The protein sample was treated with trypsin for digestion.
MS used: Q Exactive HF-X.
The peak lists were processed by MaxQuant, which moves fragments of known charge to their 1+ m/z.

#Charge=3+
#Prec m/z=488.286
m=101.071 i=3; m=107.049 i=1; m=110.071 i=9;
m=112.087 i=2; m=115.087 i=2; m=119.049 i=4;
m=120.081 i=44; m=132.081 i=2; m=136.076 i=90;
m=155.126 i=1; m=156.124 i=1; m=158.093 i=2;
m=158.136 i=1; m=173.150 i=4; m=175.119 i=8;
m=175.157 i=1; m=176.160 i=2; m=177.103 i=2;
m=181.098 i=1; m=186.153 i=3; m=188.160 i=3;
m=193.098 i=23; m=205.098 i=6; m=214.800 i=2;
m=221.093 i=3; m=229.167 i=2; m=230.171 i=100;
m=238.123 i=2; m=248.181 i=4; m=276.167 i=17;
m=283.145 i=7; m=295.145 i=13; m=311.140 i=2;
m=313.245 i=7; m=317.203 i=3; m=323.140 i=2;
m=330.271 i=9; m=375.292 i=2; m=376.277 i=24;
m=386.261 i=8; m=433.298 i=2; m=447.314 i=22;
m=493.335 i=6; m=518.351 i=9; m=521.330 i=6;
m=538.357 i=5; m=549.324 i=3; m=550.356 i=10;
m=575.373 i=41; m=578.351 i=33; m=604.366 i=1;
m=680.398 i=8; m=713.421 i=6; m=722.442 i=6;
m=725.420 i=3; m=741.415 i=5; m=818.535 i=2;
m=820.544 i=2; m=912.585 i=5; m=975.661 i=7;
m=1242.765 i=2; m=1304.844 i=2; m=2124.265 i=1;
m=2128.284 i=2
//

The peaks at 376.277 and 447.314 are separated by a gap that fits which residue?
Observed difference: 71.037. Matching residue: alanine (A). Residue mass: 71.037.

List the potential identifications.
* GYK(+229.16)YFGAAK(+229.16), 99%

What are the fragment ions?
immonium F = 120.081, immonium Y = 136.076, FG-CO internal = 177.103, a2 = 193.098, FG internal = 205.098, b2 = 221.093, intact tag = 230.171, YF-CO internal = 283.145, YF internal = 311.140, y1 = 376.277, y2 = 447.314, YK(+229.16)-CO internal = 493.335, y3 = 518.351, YK(+229.16) internal = 521.330, a3 = 550.356, y4 = 575.373, b3 = 578.351, a4 = 713.421, y5 = 722.442, K(+229.16)YFG internal = 725.420, b4 = 741.415, y7 = 1242.765